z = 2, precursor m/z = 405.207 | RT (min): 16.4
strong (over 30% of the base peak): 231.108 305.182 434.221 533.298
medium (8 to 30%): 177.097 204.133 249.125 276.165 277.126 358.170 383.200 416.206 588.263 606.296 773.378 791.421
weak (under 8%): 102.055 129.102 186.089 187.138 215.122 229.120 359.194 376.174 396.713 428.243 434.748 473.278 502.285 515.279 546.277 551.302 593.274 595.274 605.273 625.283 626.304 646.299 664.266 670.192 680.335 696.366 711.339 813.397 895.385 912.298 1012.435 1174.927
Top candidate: EFVETGK
Estimated probability: 90%
Modified residues: none | Molecular formula: C36H56N8O13 | Observed mass: 808.399 Da
Fragment matches:
434.221: y4
305.182: y3
533.298: y5
416.206: y4-H2O
358.170: b3-H2O
606.296: b5
204.133: y2
249.125: a2
277.126: b2
588.263: b5-H2O
129.102: y1-H2O
376.174: b3
515.279: y5-H2O
102.055: a1
229.120: int. VE
680.335: y6

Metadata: Proteins were digested with trypsin.